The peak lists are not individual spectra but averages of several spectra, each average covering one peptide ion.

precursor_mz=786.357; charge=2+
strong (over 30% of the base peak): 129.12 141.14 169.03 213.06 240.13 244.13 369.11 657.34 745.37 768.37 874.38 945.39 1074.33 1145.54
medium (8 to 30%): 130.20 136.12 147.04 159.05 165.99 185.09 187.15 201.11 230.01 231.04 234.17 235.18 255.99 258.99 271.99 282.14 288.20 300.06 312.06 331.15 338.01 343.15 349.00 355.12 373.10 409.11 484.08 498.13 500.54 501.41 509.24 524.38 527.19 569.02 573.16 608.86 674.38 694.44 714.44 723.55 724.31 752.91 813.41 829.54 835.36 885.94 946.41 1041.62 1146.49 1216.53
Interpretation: EEPAAEAEATAEEPK - 99%
Chemical formula: C65H102N16O29
Calculated mass: 1570.6999 Da
Explained intensity: 42%
Bond coverage: 12 of 14
Labelled peaks: 147.04 = y1, 244.13 = y2, 373.10 = y3, 573.16 = y5, 674.38 = y6, 745.37 = y7, 874.38 = y8, 945.39 = y9, 1074.33 = y10, 1145.54 = y11, 1216.53 = y12, 608.86 = y12^2, 657.34 = y13^2, 258.99 = b2, 498.13 = b5, 129.12 = y1-H2O, 355.12 = y3-H2O, 338.01 = b3-H2O, 409.11 = b4-H2O, 231.04 = a2, 946.41 = y9 13C, 1146.49 = y11 13C

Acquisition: The sample is from Zea mays. Fragmentation used: HCD. Fragment tolerance: 0.5 m/z.